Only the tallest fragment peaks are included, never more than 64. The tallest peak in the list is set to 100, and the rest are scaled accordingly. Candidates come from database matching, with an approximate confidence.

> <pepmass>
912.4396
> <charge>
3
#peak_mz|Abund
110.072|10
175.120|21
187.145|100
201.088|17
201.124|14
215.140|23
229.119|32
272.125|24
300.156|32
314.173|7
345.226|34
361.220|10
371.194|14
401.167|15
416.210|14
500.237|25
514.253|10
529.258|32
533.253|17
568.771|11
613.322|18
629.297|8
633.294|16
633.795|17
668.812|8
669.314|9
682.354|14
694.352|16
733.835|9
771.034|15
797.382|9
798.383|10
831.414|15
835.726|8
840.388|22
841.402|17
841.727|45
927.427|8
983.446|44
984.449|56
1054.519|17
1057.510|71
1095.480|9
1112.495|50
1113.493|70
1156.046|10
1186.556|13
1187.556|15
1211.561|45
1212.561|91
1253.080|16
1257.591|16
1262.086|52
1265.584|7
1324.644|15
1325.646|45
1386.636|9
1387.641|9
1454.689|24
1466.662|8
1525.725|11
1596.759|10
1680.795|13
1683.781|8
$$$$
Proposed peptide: TLPNGRDALDGPAAEAEPEHSFDGLR (prob. 90%)
Chemical formula: C116H179N35O42
Theoretical neutral mass: 2734.2947 Da
Mass error: +0.8 ppm
Matched intensity: 39%
Backbone bonds with an ion: 10 of 25
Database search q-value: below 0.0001
Neutral mass: 2734.297 Da
Residues the ladder does not order: T1-L2, N4-A14, P18-E19, S21-D23, G24-L25
Explained peaks:
ion	m/z
a2	187.15
y23(2+)	1212.56
y9	1057.51
y3	345.23
y9(2+)	529.26
int. DAL	300.16
int. AAE	272.13
b2	215.14
y1	175.12
y11	1257.59
y6	694.35
y7	831.41
int. AEAE	401.17
y10 isotope	1187.56
y7(2+)	416.21
y10	1186.56
imm H	110.07
y12 isotope	1387.64
y12	1386.64
y11(2+)	629.30

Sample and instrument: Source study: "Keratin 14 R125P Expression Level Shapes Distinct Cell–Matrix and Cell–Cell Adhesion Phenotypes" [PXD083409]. The sample analysed here came from Homo sapiens. Proteins were subjected to digestion with trypsin. The measurements were made on Q Exactive HF.